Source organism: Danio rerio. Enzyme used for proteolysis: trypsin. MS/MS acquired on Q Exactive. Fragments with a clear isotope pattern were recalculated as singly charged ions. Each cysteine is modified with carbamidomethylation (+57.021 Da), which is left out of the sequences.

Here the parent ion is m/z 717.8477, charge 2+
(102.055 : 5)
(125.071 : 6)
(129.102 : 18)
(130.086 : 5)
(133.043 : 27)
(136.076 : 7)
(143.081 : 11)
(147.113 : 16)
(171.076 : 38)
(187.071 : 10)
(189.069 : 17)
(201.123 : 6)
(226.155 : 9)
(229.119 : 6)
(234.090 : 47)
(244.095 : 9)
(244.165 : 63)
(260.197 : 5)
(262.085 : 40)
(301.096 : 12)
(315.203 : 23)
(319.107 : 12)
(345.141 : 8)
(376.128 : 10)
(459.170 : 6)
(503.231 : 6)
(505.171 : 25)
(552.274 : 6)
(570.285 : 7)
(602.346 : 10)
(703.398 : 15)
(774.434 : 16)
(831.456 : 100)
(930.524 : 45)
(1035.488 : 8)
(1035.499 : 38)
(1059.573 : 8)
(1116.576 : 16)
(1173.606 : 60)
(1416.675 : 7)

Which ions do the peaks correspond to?
147.113 y1+; 244.165 y2+; 315.203 y3+; 602.346 y6+; 703.398 y7+; 774.434 y8+; 831.456 y9+; 930.524 y10+; 1059.573 y11+; 1173.606 y13+; 262.085 b2+; 319.107 b3+; 376.128 b4+; 505.171 b5+; 129.102 y1-H2O+; 130.086 y1-NH3+; 226.155 y2-H2O+; 301.096 b3-H2O+; 133.043 a1+; 234.090 a2+; 187.071 int. GE; 201.123 int. SL; 229.119 int. EV; 345.141 int. TGGE; 102.055 immonium E

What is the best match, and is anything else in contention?
CTGGEVGATSSLAPK 99%

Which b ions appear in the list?
b2, b3, b4 and b5.

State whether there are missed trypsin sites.
No missed cleavages.

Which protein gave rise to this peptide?
Large ribosomal subunit protein uL11 (rpl12, Q7ZUG1), residues 17 to 31.

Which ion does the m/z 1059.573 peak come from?
m/z 1059.573 = y11+; the last 11 residues (EVGATSSLAPK), charge 1+.